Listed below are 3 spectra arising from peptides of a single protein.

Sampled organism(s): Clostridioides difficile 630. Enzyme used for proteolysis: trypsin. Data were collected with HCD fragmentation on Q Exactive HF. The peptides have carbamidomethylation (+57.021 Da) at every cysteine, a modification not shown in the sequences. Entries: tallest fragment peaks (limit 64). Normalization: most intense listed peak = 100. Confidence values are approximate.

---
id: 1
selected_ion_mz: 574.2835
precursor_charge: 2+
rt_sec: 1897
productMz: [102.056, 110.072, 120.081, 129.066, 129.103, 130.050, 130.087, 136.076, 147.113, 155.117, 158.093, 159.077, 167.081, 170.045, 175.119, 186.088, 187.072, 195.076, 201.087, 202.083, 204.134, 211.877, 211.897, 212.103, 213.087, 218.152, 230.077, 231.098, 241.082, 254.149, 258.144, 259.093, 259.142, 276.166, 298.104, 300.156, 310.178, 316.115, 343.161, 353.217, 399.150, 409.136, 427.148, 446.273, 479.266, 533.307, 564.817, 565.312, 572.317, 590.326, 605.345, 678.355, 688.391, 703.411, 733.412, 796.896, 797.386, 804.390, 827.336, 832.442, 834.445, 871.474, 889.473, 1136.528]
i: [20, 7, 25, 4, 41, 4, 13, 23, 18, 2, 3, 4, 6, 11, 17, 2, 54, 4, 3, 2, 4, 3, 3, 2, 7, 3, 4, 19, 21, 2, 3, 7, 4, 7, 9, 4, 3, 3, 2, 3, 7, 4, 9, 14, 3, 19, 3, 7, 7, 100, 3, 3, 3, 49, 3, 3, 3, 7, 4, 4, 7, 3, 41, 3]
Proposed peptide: EEGELGSGITR
Posterior probability: 0.99
Identified fragments: y1 = 175.12 | y2 = 276.17 | y4 = 446.27 | y5 = 533.31 | y6 = 590.33 | y7 = 703.41 | y9 = 889.47 | b2 = 259.09 | b3 = 316.12 | y1-NH3 = 158.09 | y2-NH3 = 259.14 | y6-H2O = 572.32 | y9-H2O = 871.47 | b2-H2O = 241.08 | b3-H2O = 298.10 | b4-H2O = 427.15 | a1 = 102.06 | a2 = 231.10 | EG-CO internal = 159.08 | EG internal = 187.07 | GSG internal = 202.08 | LGS internal = 258.14 | GEL internal = 300.16

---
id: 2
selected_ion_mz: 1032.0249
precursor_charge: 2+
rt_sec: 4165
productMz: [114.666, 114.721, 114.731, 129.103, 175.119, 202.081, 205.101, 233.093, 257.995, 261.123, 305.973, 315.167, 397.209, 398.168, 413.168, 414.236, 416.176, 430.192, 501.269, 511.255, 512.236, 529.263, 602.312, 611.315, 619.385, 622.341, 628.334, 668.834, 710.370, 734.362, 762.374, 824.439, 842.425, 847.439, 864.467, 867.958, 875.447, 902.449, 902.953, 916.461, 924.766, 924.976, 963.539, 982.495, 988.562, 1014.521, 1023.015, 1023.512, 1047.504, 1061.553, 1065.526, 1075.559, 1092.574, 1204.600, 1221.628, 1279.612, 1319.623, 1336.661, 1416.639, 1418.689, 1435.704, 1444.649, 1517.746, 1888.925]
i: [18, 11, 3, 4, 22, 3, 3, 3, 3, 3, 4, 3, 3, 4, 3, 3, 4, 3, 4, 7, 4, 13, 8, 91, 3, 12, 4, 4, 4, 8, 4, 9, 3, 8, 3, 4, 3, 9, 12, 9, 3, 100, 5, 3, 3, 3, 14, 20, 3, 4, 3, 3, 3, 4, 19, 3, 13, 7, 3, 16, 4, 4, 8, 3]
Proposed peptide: VDNSLVVDEEVIEQYRR
Posterior probability: 0.99
Identified fragments: y1 = 175.12 | y4 = 622.34 | y6 = 864.47 | y7 = 963.54 | y8 = 1092.57 | y9 = 1221.63 | y9²⁺ = 611.32 | y10 = 1336.66 | y10²⁺ = 668.83 | y11 = 1435.70 | y13²⁺ = 824.44 | y14²⁺ = 867.96 | y15²⁺ = 924.98 | y16²⁺ = 982.50 | b4 = 416.18 | b5 = 529.26 | b6 = 628.33 | b8 = 842.43 | b16 = 1888.93 | y5-NH3 = 734.36 | y6-NH3 = 847.44 | y8-NH3 = 1075.56 | y9-NH3 = 1204.60 | y9-H2O²⁺ = 602.31 | y10-NH3 = 1319.62 | y11-NH3 = 1418.69 | y12-NH3 = 1517.75 | y15-NH3²⁺ = 916.46 | b4-H2O = 398.17 | b5-H2O = 511.26 | b5-NH3 = 512.24 | b7-NH3 = 710.37 | a5 = 501.27 | precursor-H2O²⁺ = 1023.02 | precursor-NH3²⁺ = 1023.51 | NS internal = 202.08 | NSL internal = 315.17 | NSLV internal = 414.24 | DNSL internal = 430.19

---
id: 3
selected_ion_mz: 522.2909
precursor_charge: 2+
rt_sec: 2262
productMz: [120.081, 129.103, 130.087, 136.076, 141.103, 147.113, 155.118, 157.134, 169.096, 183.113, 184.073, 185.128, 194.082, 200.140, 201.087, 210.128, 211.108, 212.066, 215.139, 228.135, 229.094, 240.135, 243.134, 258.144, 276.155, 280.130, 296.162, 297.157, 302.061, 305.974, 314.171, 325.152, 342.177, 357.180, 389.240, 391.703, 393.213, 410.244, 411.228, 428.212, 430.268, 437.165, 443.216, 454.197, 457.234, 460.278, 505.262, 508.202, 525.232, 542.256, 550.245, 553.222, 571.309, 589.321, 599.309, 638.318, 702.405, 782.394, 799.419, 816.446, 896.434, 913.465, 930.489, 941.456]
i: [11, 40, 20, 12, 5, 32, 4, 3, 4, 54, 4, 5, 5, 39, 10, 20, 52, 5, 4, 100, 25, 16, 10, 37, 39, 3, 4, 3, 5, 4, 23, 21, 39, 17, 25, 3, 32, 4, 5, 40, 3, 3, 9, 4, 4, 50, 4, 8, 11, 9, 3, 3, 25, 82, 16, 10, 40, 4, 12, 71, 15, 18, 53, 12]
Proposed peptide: LNNIEAIEK
Posterior probability: 0.99
Identified fragments: y1 = 147.11 | y2 = 276.16 | y3 = 389.24 | y4 = 460.28 | y5 = 589.32 | y6 = 702.41 | y7 = 816.45 | y8 = 930.49 | b2 = 228.14 | b3 = 342.18 | y1-H2O = 129.10 | y1-NH3 = 130.09 | y2-H2O = 258.14 | y5-H2O = 571.31 | y7-NH3 = 799.42 | y8-NH3 = 913.47 | y8-NH3²⁺ = 457.23 | b2-NH3 = 211.11 | b3-NH3 = 325.15 | b6-NH3 = 638.32 | a2 = 200.14 | AI-CO internal = 157.13 | AI internal = 185.13 | EA internal = 201.09 | IE-CO internal = 215.14 | NN internal = 229.09 | IE internal = 243.13 | IEA-H2O internal = 296.16 | IEA internal = 314.17 | NIE internal = 357.18 | NIEA internal = 428.21 | EAIE internal = 443.22

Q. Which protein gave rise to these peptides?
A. D-proline reductase proprotein prdA (prdA, Q17ZY9).

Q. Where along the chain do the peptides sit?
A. EEGELGSGITR (247-257), VDNSLVVDEEVIEQYRR (343-359), LNNIEAIEK (588-596).

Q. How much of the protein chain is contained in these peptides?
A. 37 of 626 amino acid residues (6%).